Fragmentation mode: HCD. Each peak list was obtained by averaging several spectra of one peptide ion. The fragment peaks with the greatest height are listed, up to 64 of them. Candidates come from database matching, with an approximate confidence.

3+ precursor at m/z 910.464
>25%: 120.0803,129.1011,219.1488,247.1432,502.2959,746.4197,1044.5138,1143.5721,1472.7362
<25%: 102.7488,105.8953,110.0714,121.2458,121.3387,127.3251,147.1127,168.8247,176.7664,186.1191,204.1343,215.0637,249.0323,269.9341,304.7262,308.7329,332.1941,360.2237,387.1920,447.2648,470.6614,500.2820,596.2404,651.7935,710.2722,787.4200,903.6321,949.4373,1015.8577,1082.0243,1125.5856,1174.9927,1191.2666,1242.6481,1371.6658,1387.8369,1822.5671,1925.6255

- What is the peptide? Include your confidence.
  FVLSGKNPGEDITEVVEEHFGIGAGK - 99%

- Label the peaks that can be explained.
  Imm-H (110.0714); Imm-F (120.0803); y1-18 (129.1011); y1 (147.1127); y2 (204.1343); a2 (219.1488); b2 (247.1432); y4 (332.1941); b3 (360.2237); int(SGKN) (387.1920); b4 (447.2648); y6 (502.2959); b7 (746.4197); y10 (1044.5138); y11-18 (1125.5856); y11 (1143.5721); y12 (1242.6481); y13 (1371.6658); y14 (1472.7362)

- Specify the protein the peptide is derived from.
  Serine transporter SdaC (sdaC, P0AAD6), residues 74 to 99.

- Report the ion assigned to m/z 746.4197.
  m/z 746.4197 is b7: the first 7 residues (FVLSGKN), charge 1+.

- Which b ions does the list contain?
  b2, b3, b4 and b7.

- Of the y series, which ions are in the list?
  y1, y2, y4, y6, y10, y11, y12, y13 and y14.